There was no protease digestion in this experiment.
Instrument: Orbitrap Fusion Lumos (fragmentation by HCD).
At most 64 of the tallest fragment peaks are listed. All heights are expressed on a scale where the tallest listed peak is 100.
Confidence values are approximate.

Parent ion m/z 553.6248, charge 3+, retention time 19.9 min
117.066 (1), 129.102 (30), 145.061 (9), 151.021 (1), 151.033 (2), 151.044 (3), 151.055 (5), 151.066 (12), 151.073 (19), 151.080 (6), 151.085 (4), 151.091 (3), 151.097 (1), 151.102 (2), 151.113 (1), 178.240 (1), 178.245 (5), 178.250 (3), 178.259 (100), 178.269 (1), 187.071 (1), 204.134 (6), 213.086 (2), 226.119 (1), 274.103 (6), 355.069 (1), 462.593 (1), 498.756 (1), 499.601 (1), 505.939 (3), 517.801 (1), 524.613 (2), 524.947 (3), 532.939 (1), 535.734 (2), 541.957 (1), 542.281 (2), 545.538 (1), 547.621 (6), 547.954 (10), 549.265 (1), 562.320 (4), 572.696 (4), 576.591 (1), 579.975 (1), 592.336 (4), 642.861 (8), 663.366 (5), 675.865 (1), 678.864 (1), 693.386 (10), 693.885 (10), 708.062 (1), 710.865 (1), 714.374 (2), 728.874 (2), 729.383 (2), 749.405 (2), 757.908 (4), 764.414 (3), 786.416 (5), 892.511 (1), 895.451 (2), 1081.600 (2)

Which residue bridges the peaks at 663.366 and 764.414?
A residue mass of 101.048, that of threonine (T), matches the observed gap of 101.048.

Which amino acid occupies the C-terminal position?
Glycine, written G.

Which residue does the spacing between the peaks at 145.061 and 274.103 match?
Observed difference: 129.042. Matching residue: glutamate (E). Residue mass: 129.043.

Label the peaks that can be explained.
a2 117.066
b2 145.061
y2 204.134
b3 274.103
y13+++ 462.593
b9++ 498.756
y15+++ 524.613
y15+++ M+1 524.947
parent-H2O+++ 547.621
parent-NH3+++ 547.954
y6 562.320
y11++ 592.336
y12++ 642.861
y7 663.366
y13++ 693.386
y13++ M+1 693.885
y14++ 757.908
y8 764.414
y15++ 786.416
y9 892.511
b8 895.451

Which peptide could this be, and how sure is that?
SGETTYKKTTSSALKG
ID confidence: 99%